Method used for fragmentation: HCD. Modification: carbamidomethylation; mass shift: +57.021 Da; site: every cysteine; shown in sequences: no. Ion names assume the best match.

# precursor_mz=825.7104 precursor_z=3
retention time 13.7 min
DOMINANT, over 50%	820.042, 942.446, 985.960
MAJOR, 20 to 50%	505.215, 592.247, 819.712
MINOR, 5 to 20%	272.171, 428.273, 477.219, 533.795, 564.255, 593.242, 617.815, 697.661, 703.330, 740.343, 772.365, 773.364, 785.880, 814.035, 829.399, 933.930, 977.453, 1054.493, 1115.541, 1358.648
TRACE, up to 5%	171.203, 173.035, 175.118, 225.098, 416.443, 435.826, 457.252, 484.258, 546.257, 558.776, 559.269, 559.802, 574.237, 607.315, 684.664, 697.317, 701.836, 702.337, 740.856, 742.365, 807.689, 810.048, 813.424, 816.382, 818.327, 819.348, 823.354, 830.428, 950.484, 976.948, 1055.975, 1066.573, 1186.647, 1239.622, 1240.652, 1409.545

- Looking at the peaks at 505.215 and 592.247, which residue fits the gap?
  That is a gap of 87.032, so it matches serine (S) (residue mass 87.032).

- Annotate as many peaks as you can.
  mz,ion
175.118,y1
225.098,int HS
272.171,y2
428.273,y3
477.219,a4
484.258,y8++
505.215,b4
533.795,y9++
564.255,a5
574.237,b5-H2O
592.247,b5
617.815,y11-H2O++
703.330,y20+++
742.365,y14++
785.880,y15++
813.424,y7-NH3
819.712,precursor-H2O+++
820.042,precursor-NH3+++
823.354,b16++
829.399,y16++
933.930,y18-NH3++
942.446,y18++
950.484,y8-NH3
976.948,y19-H2O++
977.453,y19-NH3++
985.960,y19++
1054.493,y20++
1066.573,y9
1409.545,b14

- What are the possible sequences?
  (pyro)-QQQHSPESSSGSADVHSVSERPR
Assignment confidence: 99%